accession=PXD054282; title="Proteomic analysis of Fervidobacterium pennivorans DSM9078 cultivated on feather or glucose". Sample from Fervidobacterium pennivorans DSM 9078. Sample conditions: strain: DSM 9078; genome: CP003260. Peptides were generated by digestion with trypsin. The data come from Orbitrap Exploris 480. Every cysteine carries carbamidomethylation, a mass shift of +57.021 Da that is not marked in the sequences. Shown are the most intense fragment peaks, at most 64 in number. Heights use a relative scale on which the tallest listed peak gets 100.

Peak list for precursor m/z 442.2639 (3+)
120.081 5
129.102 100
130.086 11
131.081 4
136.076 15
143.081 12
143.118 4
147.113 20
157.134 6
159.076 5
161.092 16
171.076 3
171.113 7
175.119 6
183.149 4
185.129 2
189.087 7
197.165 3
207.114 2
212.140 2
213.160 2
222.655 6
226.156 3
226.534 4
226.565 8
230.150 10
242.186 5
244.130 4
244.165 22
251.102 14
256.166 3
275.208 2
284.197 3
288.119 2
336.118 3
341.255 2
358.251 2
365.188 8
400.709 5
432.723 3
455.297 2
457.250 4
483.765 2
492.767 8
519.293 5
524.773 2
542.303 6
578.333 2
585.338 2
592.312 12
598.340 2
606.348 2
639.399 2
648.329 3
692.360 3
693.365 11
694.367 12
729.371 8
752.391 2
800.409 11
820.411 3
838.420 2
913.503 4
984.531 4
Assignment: LKVAIAHGMASVK
Estimated confidence: 0.99
Alternatives: none found
PTMs: none
Elemental formula: C59H105N17O15S
Theoretical neutral mass: 1323.7697 Da
Mass error: +0.1 ppm
Cleavages seen: 8 of 12
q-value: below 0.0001
From protein: Hydrogenase, Fe-only (Ferpe_0292, H9UA90)
Protein's organism: Fervidobacterium pennivorans
Observed mass: 1323.770 Da
Order taken from the database: G8-V12
Peak identities: y1-H2O (129.102), y1-NH3 (130.086), y1 (147.113), b2 (242.186), int(AIA) (256.166), int(VAI) (284.197), b3 (341.255), y7^2 (365.188), y8^2 (400.709), y9^2 (457.250), y10-H2O^2 (483.765), y10^2 (492.767), y11^2 (542.303), y6 (592.312), y12^2 (606.348), y7 (729.371), y8 (800.409), y10 (984.531)